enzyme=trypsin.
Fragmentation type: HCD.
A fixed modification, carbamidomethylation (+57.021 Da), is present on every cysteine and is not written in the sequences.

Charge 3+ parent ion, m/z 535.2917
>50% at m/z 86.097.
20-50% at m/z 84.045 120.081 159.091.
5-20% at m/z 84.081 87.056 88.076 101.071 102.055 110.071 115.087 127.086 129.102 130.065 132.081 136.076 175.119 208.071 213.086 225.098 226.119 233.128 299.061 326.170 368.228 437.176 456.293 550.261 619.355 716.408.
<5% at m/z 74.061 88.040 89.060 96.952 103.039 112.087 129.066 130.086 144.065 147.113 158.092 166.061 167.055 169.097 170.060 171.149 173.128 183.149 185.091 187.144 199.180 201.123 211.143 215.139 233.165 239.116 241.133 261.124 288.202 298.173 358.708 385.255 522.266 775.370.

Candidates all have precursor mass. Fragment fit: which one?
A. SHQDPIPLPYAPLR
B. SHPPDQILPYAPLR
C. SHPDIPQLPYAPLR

The peptide is SHPDIPQLPYAPLR (C). For the b and y ions, the match counts are 9 for A, 9 for B and 11 for C.

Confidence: high
Peak identities: 86.097 imm L/I, 84.045 imm Q-NH3, 110.071 imm H, 175.119 y1, 716.408 y6, 225.098 b2, 136.076 imm Y, 550.261 b5, 101.071 imm Q, 213.086 int(PD), 226.119 int(PQ), 233.128 int(PY-CO), 456.293 y4, 368.228 y3-NH3, 619.355 y5, 326.170 int(PDI), 437.176 b4, 261.124 int(PY), 385.255 y3, 183.149 int(IP-CO), 211.143 int(IP), 88.040 imm D, 112.087 imm R-NH3, 169.097 int(AP), 522.266 a5, 158.092 y1-NH3, 358.708 y6^2, 775.370 b7, 185.091 int(PD-CO), 288.202 y2